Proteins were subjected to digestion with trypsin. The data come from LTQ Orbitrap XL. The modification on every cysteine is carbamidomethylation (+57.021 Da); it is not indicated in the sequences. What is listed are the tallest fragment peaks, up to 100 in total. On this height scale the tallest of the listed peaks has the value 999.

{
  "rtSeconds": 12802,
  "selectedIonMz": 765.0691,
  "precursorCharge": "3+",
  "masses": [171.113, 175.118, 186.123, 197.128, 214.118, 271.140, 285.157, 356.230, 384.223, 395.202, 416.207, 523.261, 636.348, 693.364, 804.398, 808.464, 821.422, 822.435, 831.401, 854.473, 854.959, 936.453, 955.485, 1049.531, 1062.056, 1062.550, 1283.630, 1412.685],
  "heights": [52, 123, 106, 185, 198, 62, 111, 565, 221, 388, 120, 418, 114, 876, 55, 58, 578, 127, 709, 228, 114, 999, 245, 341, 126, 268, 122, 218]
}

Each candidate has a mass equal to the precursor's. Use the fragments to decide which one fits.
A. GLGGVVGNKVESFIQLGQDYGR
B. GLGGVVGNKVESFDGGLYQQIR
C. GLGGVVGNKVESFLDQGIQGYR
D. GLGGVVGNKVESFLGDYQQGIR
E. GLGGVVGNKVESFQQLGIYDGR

C, GLGGVVGNKVESFLDQGIQGYR. Matching b and y ions: 11 for A, 9 for B, 15 for C, 10 for D and 9 for E.

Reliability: near certain, 99%
Interpreted peaks: b2 = 171.113 | y1 = 175.118 | internal GGV = 214.118 | internal VGN = 271.140 | b4 = 285.157 | a5 = 356.230 | b5 = 384.223 | y3 = 395.202 | y4 = 523.261 | y5 = 636.348 | y6 = 693.364 | y7-NH3 = 804.398 | y7 = 821.422 | y8 = 936.453 | y17++ = 955.485 | y9 = 1049.531 | y20++ = 1062.056 | y20++ iso1 = 1062.550 | y11 = 1283.630 | y12 = 1412.685